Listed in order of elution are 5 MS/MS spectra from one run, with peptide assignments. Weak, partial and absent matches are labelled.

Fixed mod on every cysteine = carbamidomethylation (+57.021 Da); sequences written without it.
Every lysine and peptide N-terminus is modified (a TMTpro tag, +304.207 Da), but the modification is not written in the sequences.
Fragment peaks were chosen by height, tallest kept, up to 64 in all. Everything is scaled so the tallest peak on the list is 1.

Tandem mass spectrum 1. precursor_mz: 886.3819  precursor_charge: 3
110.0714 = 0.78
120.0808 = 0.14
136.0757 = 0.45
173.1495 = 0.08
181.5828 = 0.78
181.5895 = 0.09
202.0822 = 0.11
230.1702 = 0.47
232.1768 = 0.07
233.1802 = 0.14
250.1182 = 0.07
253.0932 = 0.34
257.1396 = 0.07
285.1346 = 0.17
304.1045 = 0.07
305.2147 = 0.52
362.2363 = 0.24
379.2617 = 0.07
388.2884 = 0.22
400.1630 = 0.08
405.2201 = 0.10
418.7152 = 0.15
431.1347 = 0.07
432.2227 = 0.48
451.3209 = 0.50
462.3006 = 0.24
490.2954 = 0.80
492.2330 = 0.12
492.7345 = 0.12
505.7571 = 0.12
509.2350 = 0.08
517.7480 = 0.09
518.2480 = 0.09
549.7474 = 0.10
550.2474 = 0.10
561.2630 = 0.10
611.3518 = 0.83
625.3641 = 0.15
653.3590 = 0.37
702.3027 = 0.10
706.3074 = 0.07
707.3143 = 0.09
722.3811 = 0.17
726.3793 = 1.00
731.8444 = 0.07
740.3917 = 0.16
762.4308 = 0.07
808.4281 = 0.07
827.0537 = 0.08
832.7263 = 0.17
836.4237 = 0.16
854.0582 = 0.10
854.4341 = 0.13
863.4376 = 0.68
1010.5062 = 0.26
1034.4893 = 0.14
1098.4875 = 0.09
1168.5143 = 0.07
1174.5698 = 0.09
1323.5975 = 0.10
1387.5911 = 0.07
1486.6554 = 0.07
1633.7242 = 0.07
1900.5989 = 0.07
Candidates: {"GQYSNM(ox)DS(ph)SNYFHDCK": "weak, 45%", "GQYSNM(ox)DSS(ph)NYFHDCK": "very weak, 30%", "GQYS(ph)NM(ox)DSSNYFHDCK": "very weak, 15%", "GQYSNM(ox)DSSNY(ph)FHDCK": "very weak, 10%"}
Same sequence; the site is what is uncertain.
Protein's organism: Plasmodium falciparum
Neutral mass: 2656.124 Da
Annotation, taking the likeliest candidate:
110.0714 = 0.78 immonium H
120.0808 = 0.14 immonium F
136.0757 = 0.45 immonium Y
173.1495 = 0.08 ?
181.5828 = 0.78 ?
181.5895 = 0.09 ?
202.0822 = 0.11 internal SN
230.1702 = 0.47 ?
232.1768 = 0.07 ?
233.1802 = 0.14 ?
250.1182 = 0.07 ?
253.0932 = 0.34 internal HD
257.1396 = 0.07 internal FH-CO
285.1346 = 0.17 internal FH
304.1045 = 0.07 ?
305.2147 = 0.52 tag ion
362.2363 = 0.24 b1
379.2617 = 0.07 ?
388.2884 = 0.22 ?
400.1630 = 0.08 internal FHD
405.2201 = 0.10 ?
418.7152 = 0.15 ?
431.1347 = 0.07 ?
432.2227 = 0.48 y4++
451.3209 = 0.50 y1
462.3006 = 0.24 a2
490.2954 = 0.80 b2
492.2330 = 0.12 ?
492.7345 = 0.12 ?
505.7571 = 0.12 y5++
509.2350 = 0.08 ?
517.7480 = 0.09 ?
518.2480 = 0.09 ?
549.7474 = 0.10 ?
550.2474 = 0.10 ?
561.2630 = 0.10 ?
611.3518 = 0.83 y2
625.3641 = 0.15 a3
653.3590 = 0.37 b3
702.3027 = 0.10 ?
706.3074 = 0.07 ?
707.3143 = 0.09 ?
722.3811 = 0.17 b4-H2O
726.3793 = 1.00 y3
731.8444 = 0.07 ?
740.3917 = 0.16 b4
762.4308 = 0.07 ?
808.4281 = 0.07 ?
827.0537 = 0.08 ?
832.7263 = 0.17 ?
836.4237 = 0.16 b5-H2O
854.0582 = 0.10 ?
854.4341 = 0.13 b5
863.4376 = 0.68 y4
1010.5062 = 0.26 y5
1034.4893 = 0.14 ?
1098.4875 = 0.09 b7-H2O
1168.5143 = 0.07 ?
1174.5698 = 0.09 ?
1323.5975 = 0.10 ?
1387.5911 = 0.07 ?
1486.6554 = 0.07 ?
1633.7242 = 0.07 ?
1900.5989 = 0.07 ?

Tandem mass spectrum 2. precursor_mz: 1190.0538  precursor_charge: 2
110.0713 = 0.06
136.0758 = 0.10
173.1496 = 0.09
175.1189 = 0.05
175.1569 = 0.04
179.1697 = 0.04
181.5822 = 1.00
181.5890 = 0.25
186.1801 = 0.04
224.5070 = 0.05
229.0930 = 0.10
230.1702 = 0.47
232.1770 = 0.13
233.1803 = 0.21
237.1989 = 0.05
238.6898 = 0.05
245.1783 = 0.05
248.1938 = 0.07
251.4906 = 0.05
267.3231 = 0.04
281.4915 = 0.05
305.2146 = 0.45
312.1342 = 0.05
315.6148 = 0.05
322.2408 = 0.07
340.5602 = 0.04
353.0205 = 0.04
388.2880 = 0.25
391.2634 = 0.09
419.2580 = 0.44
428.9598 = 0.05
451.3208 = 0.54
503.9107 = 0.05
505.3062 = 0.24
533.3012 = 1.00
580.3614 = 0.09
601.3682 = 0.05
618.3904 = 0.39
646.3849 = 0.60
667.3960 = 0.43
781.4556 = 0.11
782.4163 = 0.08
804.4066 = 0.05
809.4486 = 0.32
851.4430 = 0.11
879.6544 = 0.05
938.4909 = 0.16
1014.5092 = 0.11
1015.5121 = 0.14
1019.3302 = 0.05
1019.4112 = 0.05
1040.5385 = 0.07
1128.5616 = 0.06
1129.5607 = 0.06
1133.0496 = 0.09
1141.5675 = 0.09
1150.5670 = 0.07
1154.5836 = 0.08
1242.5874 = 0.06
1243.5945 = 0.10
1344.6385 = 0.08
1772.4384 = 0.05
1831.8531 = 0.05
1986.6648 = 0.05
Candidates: {"NNIYETNNYS(ph)DSEK": "very strong, 99%"}
Modifications: phosphorylation on S10
Formula: C86[13C]14H154N21[15N]4O39P
Precursor mass error: +0.3 ppm
Protein's organism: Plasmodium falciparum
Neutral mass: 2378.093 Da
Stretches of unproven order: T6-S10
Annotation:
110.0713 = 0.06 ?
136.0758 = 0.10 immonium Y
173.1496 = 0.09 ?
175.1189 = 0.05 ?
175.1569 = 0.04 ?
179.1697 = 0.04 ?
181.5822 = 1.00 ?
181.5890 = 0.25 ?
186.1801 = 0.04 ?
224.5070 = 0.05 ?
229.0930 = 0.10 internal NN
230.1702 = 0.47 ?
232.1770 = 0.13 ?
233.1803 = 0.21 ?
237.1989 = 0.05 ?
238.6898 = 0.05 ?
245.1783 = 0.05 ?
248.1938 = 0.07 ?
251.4906 = 0.05 ?
267.3231 = 0.04 ?
281.4915 = 0.05 ?
305.2146 = 0.45 tag ion
312.1342 = 0.05 ?
315.6148 = 0.05 ?
322.2408 = 0.07 ?
340.5602 = 0.04 ?
353.0205 = 0.04 ?
388.2880 = 0.25 ?
391.2634 = 0.09 a1
419.2580 = 0.44 b1
428.9598 = 0.05 ?
451.3208 = 0.54 y1
503.9107 = 0.05 ?
505.3062 = 0.24 a2
533.3012 = 1.00 b2
580.3614 = 0.09 y2
601.3682 = 0.05 ?
618.3904 = 0.39 a3
646.3849 = 0.60 b3
667.3960 = 0.43 y3
781.4556 = 0.11 a4
782.4163 = 0.08 y4
804.4066 = 0.05 ?
809.4486 = 0.32 b4
851.4430 = 0.11 y5-H3PO4
879.6544 = 0.05 ?
938.4909 = 0.16 b5
1014.5092 = 0.11 y6-H3PO4
1015.5121 = 0.14 ?
1019.3302 = 0.05 ?
1019.4112 = 0.05 ?
1040.5385 = 0.07 ?
1128.5616 = 0.06 ?
1129.5607 = 0.06 ?
1133.0496 = 0.09 ?
1141.5675 = 0.09 ?
1150.5670 = 0.07 ?
1154.5836 = 0.08 ?
1242.5874 = 0.06 y8-H3PO4
1243.5945 = 0.10 ?
1344.6385 = 0.08 ?
1772.4384 = 0.05 ?
1831.8531 = 0.05 ?
1986.6648 = 0.05 ?

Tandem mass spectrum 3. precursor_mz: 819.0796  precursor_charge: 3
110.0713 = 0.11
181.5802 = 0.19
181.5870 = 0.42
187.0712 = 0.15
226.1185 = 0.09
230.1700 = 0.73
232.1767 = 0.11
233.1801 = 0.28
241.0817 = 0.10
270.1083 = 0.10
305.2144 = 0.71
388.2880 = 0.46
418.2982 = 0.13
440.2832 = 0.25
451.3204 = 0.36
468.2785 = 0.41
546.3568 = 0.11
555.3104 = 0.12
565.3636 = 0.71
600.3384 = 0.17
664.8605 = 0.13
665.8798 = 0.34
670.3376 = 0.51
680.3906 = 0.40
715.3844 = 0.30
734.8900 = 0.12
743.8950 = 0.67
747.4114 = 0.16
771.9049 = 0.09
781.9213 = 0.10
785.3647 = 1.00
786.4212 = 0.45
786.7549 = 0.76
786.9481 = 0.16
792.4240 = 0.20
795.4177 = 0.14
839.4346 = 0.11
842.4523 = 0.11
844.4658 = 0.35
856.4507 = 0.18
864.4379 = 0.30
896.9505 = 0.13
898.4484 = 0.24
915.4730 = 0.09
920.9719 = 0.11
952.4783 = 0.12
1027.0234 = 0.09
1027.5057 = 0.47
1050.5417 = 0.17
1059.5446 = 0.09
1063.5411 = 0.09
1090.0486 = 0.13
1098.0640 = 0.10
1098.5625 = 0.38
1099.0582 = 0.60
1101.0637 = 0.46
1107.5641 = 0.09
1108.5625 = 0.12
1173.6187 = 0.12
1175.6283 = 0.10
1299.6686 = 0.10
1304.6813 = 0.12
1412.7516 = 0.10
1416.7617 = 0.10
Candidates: {"YSDDIKYS(ph)DDNK": "very strong, 99%"}
Modifications: phosphorylation on S8
Formula: C86[13C]21H167N18[15N]6O38P
Precursor mass error: +1.3 ppm
Protein's organism: Plasmodium falciparum
Neutral mass: 2454.217 Da
Stretches of unproven order: none
Annotation:
110.0713 = 0.11 ?
181.5802 = 0.19 ?
181.5870 = 0.42 ?
187.0712 = 0.15 ?
226.1185 = 0.09 ?
230.1700 = 0.73 ?
232.1767 = 0.11 ?
233.1801 = 0.28 ?
241.0817 = 0.10 ?
270.1083 = 0.10 ?
305.2144 = 0.71 tag ion
388.2880 = 0.46 ?
418.2982 = 0.13 ?
440.2832 = 0.25 a1
451.3204 = 0.36 y1
468.2785 = 0.41 b1
546.3568 = 0.11 ?
555.3104 = 0.12 b2
565.3636 = 0.71 y2
600.3384 = 0.17 ?
664.8605 = 0.13 ?
665.8798 = 0.34 b6++
670.3376 = 0.51 b3
680.3906 = 0.40 y3
715.3844 = 0.30 ?
734.8900 = 0.12 ?
743.8950 = 0.67 ?
747.4114 = 0.16 b7++
771.9049 = 0.09 ?
781.9213 = 0.10 b8-H3PO4++
785.3647 = 1.00 b4
786.4212 = 0.45 precursor-H3PO4+++
786.7549 = 0.76 precursor-H3PO4+++ iso1
786.9481 = 0.16 y8-H3PO4++
792.4240 = 0.20 ?
795.4177 = 0.14 y4
839.4346 = 0.11 b9-H3PO4++
842.4523 = 0.11 ?
844.4658 = 0.35 y9-H3PO4++
856.4507 = 0.18 ?
864.4379 = 0.30 y5-H3PO4
896.9505 = 0.13 b10-H3PO4++
898.4484 = 0.24 b5
915.4730 = 0.09 ?
920.9719 = 0.11 ?
952.4783 = 0.12 ?
1027.0234 = 0.09 ?
1027.5057 = 0.47 y6-H3PO4
1050.5417 = 0.17 ?
1059.5446 = 0.09 ?
1063.5411 = 0.09 ?
1090.0486 = 0.13 ?
1098.0640 = 0.10 ?
1098.5625 = 0.38 ?
1099.0582 = 0.60 ?
1101.0637 = 0.46 ?
1107.5641 = 0.09 ?
1108.5625 = 0.12 ?
1173.6187 = 0.12 ?
1175.6283 = 0.10 ?
1299.6686 = 0.10 ?
1304.6813 = 0.12 ?
1412.7516 = 0.10 ?
1416.7617 = 0.10 ?

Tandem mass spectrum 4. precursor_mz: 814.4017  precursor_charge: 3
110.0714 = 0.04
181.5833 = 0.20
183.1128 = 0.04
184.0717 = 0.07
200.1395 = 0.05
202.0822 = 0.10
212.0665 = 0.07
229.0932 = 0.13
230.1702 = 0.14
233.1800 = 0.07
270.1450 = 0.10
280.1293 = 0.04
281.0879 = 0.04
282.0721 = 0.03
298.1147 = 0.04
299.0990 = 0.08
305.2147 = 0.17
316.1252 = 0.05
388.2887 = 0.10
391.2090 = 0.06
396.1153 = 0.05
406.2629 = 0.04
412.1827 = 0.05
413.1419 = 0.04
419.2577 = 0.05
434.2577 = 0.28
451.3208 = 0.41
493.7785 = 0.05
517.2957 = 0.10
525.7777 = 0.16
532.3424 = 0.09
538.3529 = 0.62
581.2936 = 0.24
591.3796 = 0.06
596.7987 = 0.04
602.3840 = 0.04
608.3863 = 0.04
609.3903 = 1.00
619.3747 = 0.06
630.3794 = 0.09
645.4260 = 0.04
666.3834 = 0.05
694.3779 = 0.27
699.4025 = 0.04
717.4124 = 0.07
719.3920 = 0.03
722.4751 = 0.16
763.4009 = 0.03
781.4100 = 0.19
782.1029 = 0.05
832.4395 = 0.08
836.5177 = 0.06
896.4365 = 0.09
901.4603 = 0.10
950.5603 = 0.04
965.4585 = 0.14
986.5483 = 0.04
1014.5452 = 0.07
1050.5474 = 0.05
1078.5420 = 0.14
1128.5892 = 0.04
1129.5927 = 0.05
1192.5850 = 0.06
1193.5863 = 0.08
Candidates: {"EM(ox)LSDS(ph)LNNSNNIASK": "very strong, 98%"}
Modifications: oxidation on M2 and phosphorylation on S6
Formula: C85[13C]14H168N23[15N]4O39PS
Precursor mass error: +1.3 ppm
Protein's organism: Plasmodium falciparum
Neutral mass: 2440.183 Da
Stretches of unproven order: S6-S10
Annotation:
110.0714 = 0.04 ?
181.5833 = 0.20 ?
183.1128 = 0.04 ?
184.0717 = 0.07 internal NS-H2O
200.1395 = 0.05 ?
202.0822 = 0.10 internal NS
212.0665 = 0.07 ?
229.0932 = 0.13 internal NN
230.1702 = 0.14 ?
233.1800 = 0.07 ?
270.1450 = 0.10 ?
280.1293 = 0.04 ?
281.0879 = 0.04 internal S(ph)L
282.0721 = 0.03 ?
298.1147 = 0.04 internal NNS-H2O
299.0990 = 0.08 ?
305.2147 = 0.17 tag ion
316.1252 = 0.05 internal NNS
388.2887 = 0.10 ?
391.2090 = 0.06 ?
396.1153 = 0.05 internal DS(ph)L
406.2629 = 0.04 a1
412.1827 = 0.05 ?
413.1419 = 0.04 ?
419.2577 = 0.05 ?
434.2577 = 0.28 b1
451.3208 = 0.41 y1
493.7785 = 0.05 ?
517.2957 = 0.10 b2-CH4SO
525.7777 = 0.16 ?
532.3424 = 0.09 ?
538.3529 = 0.62 y2
581.2936 = 0.24 b2
591.3796 = 0.06 y3-H2O
596.7987 = 0.04 ?
602.3840 = 0.04 ?
608.3863 = 0.04 ?
609.3903 = 1.00 y3
619.3747 = 0.06 ?
630.3794 = 0.09 b3-CH4SO
645.4260 = 0.04 ?
666.3834 = 0.05 a3
694.3779 = 0.27 b3
699.4025 = 0.04 ?
717.4124 = 0.07 b4-CH4SO
719.3920 = 0.03 ?
722.4751 = 0.16 y4
763.4009 = 0.03 b4-H2O
781.4100 = 0.19 b4
782.1029 = 0.05 ?
832.4395 = 0.08 b5-CH4SO
836.5177 = 0.06 y5
896.4365 = 0.09 b5
901.4603 = 0.10 ?
950.5603 = 0.04 y6
965.4585 = 0.14 b6-H3PO4
986.5483 = 0.04 ?
1014.5452 = 0.07 ?
1050.5474 = 0.05 ?
1078.5420 = 0.14 b7-H3PO4
1128.5892 = 0.04 ?
1129.5927 = 0.05 ?
1192.5850 = 0.06 b8-H3PO4
1193.5863 = 0.08 b8-H3PO4 iso1

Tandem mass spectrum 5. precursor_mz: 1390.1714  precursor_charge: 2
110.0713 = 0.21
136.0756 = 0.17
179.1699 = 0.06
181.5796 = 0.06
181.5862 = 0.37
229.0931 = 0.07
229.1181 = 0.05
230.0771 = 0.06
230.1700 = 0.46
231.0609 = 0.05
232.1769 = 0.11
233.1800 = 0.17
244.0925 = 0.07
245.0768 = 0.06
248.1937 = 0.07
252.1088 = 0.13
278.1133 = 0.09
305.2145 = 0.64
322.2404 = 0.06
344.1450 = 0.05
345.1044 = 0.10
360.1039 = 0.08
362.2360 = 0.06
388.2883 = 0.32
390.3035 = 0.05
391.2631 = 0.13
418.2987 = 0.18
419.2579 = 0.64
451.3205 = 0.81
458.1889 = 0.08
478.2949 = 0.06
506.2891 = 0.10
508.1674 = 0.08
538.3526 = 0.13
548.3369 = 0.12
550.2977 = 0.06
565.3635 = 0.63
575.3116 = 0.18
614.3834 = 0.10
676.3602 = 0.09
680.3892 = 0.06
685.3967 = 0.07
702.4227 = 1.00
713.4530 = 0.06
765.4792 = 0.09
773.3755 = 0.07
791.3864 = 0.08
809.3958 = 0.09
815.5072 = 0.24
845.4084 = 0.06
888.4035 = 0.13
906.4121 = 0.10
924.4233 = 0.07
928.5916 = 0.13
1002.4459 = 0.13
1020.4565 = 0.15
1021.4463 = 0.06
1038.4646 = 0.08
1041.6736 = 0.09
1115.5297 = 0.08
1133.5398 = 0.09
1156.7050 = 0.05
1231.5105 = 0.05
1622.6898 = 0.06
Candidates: {"NSS(ph)TDDNIYNDDILIHNK": "weak, 45%", "NSSTDDNIY(ph)NDDILIHNK": "very weak, 30%", "NSST(ph)DDNIYNDDILIHNK": "very weak, 25%"}
Same sequence; the site is what is uncertain.
Protein's organism: Plasmodium falciparum
Neutral mass: 2778.328 Da
Annotation, taking the likeliest candidate:
110.0713 = 0.21 immonium H
136.0756 = 0.17 immonium Y
179.1699 = 0.06 ?
181.5796 = 0.06 ?
181.5862 = 0.37 ?
229.0931 = 0.07 ?
229.1181 = 0.05 internal DI
230.0771 = 0.06 internal DN
230.1700 = 0.46 ?
231.0609 = 0.05 internal DD
232.1769 = 0.11 ?
233.1800 = 0.17 ?
244.0925 = 0.07 ?
245.0768 = 0.06 ?
248.1937 = 0.07 ?
252.1088 = 0.13 internal HN
278.1133 = 0.09 internal YN
305.2145 = 0.64 tag ion
322.2404 = 0.06 ?
344.1450 = 0.05 internal DDI
345.1044 = 0.10 internal DDN
360.1039 = 0.08 ?
362.2360 = 0.06 ?
388.2883 = 0.32 ?
390.3035 = 0.05 ?
391.2631 = 0.13 a1
418.2987 = 0.18 ?
419.2579 = 0.64 b1
451.3205 = 0.81 y1
458.1889 = 0.08 internal DDNI
478.2949 = 0.06 a2
506.2891 = 0.10 b2
508.1674 = 0.08 internal YNDD
538.3526 = 0.13 ?
548.3369 = 0.12 y2-NH3
550.2977 = 0.06 ?
565.3635 = 0.63 y2
575.3116 = 0.18 b3-H3PO4
614.3834 = 0.10 ?
676.3602 = 0.09 b4-H3PO4
680.3892 = 0.06 ?
685.3967 = 0.07 y3-NH3
702.4227 = 1.00 y3
713.4530 = 0.06 ?
765.4792 = 0.09 ?
773.3755 = 0.07 ?
791.3864 = 0.08 b5-H3PO4
809.3958 = 0.09 ?
815.5072 = 0.24 y4
845.4084 = 0.06 ?
888.4035 = 0.13 ?
906.4121 = 0.10 b6-H3PO4
924.4233 = 0.07 ?
928.5916 = 0.13 y5
1002.4459 = 0.13 ?
1020.4565 = 0.15 b7-H3PO4
1021.4463 = 0.06 ?
1038.4646 = 0.08 ?
1041.6736 = 0.09 y6
1115.5297 = 0.08 ?
1133.5398 = 0.09 b8-H3PO4
1156.7050 = 0.05 y7
1231.5105 = 0.05 b8
1622.6898 = 0.06 ?

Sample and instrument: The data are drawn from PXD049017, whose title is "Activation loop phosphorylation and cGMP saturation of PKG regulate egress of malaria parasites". The specimen is from Plasmodium falciparum 3D7. The study examines how stimulation loop phosphorylation (T695) and cGMP binding regulate the Plasmodium falciparum cGMP-dependent protein kinase PKG during egress. Schizonts from a PKG-GFP control line and rapamycin-treated T695A and T695E mutant lines were synchronised with compound 2, released for 15 minutes, and profiled by TMTpro 18-plex phosphoproteomics. All conditions are mixed in each run. Saponin-lysed schizonts, urea extraction, LysC/trypsin digestion, TMTpro 18-plex labelling, SMOAC (TiO2 and Fe-NTA) phosphopeptide enrichment, high-pH reversed-phase fractionation; nanoLC on 50 cm EASY-Spray column, Orbitrap DDA with HCD MS2 and SPS MS3. Conditions of this sample: strain: 3D7; material: schizonts; treatment: compound 2 for 2 h then washout for 15 min; extract: phosphopeptides (SMOAC TiO2 and Fe-NTA), high pH reversed-phase fraction; tmt mix: PKG-GFP control, pkg T695A and pkg T695E lines (rapamycin treated), 3 biological x 2 technical replicates; fraction: 4. The protein sample was treated with trypsin for digestion. Instrument: Orbitrap Eclipse (fragmentation by HCD).